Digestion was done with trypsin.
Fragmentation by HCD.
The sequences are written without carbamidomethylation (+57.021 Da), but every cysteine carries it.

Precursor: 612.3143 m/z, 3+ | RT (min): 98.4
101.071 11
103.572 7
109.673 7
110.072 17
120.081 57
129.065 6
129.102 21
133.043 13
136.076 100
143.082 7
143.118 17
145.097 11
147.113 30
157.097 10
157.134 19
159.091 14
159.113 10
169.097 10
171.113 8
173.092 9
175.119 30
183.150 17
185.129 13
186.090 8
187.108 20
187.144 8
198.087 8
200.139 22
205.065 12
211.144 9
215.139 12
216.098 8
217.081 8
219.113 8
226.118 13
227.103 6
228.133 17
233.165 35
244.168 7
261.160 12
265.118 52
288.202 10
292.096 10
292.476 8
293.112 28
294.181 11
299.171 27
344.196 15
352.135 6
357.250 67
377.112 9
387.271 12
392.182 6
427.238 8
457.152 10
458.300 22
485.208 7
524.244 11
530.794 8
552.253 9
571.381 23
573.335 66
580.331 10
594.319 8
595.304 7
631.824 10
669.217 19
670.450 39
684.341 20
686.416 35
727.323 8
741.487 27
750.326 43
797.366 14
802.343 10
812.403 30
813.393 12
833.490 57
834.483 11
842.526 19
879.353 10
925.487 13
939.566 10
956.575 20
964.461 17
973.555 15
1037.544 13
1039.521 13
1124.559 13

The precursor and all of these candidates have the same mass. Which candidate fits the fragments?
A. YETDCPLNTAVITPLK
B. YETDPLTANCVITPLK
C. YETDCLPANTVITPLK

Choose A, YETDCPLNTAVITPLK. b and y ions matched to peaks: 11 for A, 6 for B and 9 for C.

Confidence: 0.99
Labelled peaks:
| m/z | ion |
|---|---|
| 136.08 | imm Y |
| 357.25 | y3 |
| 265.12 | a2 |
| 670.45 | y6 |
| 147.11 | y1 |
| 293.11 | b2 |
| 741.49 | y7 |
| 571.38 | y5 |
| 458.30 | y4 |
| 129.10 | y1-H2O |
| 956.58 | y9 |
| 669.22 | b5 |
| 842.53 | y8 |
| 133.04 | imm C(cam) |
| 879.35 | b7 |
| 377.11 | int. TDC |